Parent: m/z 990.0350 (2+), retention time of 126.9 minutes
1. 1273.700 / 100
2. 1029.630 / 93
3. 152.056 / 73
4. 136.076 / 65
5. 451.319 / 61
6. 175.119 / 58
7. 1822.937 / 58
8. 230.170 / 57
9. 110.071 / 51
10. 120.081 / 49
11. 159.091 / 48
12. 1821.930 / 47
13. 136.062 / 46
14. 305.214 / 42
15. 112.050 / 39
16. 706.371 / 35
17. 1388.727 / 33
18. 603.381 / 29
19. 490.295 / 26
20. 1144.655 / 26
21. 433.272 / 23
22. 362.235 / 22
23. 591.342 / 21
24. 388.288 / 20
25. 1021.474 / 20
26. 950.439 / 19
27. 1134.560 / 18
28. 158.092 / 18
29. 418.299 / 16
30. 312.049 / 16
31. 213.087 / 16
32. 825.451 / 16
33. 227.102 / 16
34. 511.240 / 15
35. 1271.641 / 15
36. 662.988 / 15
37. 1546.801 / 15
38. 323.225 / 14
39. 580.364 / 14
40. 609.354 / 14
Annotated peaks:
y1 +R 175.119
y5 603.381
y9 1029.630
y10 +D 1144.655
y11 +E 1273.700
y12 +N[+0.9840] 1388.727
y14 +GT 1546.801
b1 +[+304.2071]-G 362.235
b2 +A 433.272
b3 +G 490.295
b4 +T 591.342
b5 +N[+0.9840] 706.371
b7 +ED 950.439
b8 +A 1021.474
b9 +L 1134.560
y1-NH3 158.092
cleaved tag 305.214
Peptide candidates:
  [+304.2071]-GAGTN[+0.9840]EDALIEILTTR - almost certain, 99%
Chemical formula: C78[13C]7H144N20[15N]2O31
Calculated monoisotopic mass: 1978.0543 Da
Share of listed intensity explained: 43%
Cleavages seen: 11 of 15
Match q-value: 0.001
Protein match: Annexin A3 (ANXA3, P12429)
Position in protein: 105-120
Species: Homo sapiens

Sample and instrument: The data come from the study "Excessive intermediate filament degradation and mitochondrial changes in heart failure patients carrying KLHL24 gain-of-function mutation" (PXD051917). The sample is from Homo sapiens. The sample was digested using trypsin. Note that the data were acquired on Orbitrap Exploris 480 with HCD fragmentation.